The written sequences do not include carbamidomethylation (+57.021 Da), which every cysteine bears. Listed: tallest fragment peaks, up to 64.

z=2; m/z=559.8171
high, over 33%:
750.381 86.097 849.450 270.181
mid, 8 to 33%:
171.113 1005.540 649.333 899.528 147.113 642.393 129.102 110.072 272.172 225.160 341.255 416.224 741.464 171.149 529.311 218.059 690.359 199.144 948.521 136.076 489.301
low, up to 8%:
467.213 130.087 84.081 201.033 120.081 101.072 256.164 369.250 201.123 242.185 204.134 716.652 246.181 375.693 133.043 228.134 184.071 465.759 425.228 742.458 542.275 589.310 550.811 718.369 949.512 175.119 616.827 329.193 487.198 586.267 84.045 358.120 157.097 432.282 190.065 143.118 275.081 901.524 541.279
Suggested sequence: LGVVTCGSVVK [99%]
Explained intensity: 71% | Backbone bonds with an ion: 9 of 10 | Source protein: Stromal cell-derived factor 2 (SDF2, Q99470) | Measured neutral mass: 1117.620 Da | Stretches of unproven order: S8-V9
What each peak is: imm K-NH3 at 84.08, imm L/I at 86.10, y1-H2O+ at 129.10, y1-NH3+ at 130.09, imm C(cam) at 133.04, a2+ at 143.12, y1+ at 147.11, internal GV at 157.10, b2+ at 171.11, internal VV-CO at 171.15, internal CG-CO at 190.07, internal VV at 199.14, internal VT at 201.12, internal CG at 218.06, a3+ at 242.19, y2+ at 246.18, internal GVV at 256.16, b3+ at 270.18, a4+ at 341.26, b4+ at 369.25, y7++ at 375.69, y8-H2O++ at 416.22, y8++ at 425.23, y4+ at 432.28, y9-H2O++ at 465.76, y5+ at 489.30, p-H2O++ at 550.81, y6+ at 649.33, y7+ at 750.38, y8+ at 849.45, y9+ at 948.52, y10+ at 1005.54

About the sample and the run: Sample from Homo sapiens. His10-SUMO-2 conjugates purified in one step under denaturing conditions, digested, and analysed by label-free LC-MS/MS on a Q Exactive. Recorded for this sample: strain: U2OS; extract: His10-SUMO-2 conjugate purification (denaturing). Tandem mass spectra were obtained by HCD.